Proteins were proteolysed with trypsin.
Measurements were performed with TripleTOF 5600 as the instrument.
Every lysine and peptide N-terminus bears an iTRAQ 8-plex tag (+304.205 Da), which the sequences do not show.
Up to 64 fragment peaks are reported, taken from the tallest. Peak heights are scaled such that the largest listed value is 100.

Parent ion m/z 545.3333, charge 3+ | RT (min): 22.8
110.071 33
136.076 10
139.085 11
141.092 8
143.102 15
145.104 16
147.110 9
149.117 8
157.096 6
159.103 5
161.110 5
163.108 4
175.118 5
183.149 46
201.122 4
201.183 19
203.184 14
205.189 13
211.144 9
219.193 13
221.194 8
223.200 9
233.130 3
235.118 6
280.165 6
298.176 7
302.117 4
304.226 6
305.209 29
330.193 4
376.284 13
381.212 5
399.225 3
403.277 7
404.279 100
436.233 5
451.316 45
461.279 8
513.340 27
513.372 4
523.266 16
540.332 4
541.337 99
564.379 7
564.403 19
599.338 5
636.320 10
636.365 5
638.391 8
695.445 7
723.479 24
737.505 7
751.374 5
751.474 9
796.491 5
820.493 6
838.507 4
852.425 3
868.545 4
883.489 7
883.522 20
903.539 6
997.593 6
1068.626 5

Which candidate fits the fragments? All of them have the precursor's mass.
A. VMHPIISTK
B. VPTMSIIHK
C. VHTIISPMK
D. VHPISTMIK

D - VHPISTMIK. Totals of matched b and y ions: 2 for A, 2 for B, 4 for C and 10 for D.

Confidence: 0.99
Annotation: Imm-H 110.071; int PI-CO 183.149; int IS 201.122; int PI 211.144; int HP 235.118; int PIS-H2O 280.165; int PIS 298.176; a(1)+ 376.284; int PIST 399.225; b(1)+ 404.279; y(1)+ 451.316; b(6)-H2O++ 461.279; a(2)+ 513.340; b(2)+ 541.337; y(2)+ 564.403; b(3)+ 638.391; y(3)+ 695.445; a(4)+ 723.479; b(4)+ 751.474; y(4)+ 796.491; b(5)-H2O+ 820.493; b(5)+ 838.507; y(5)+ 883.522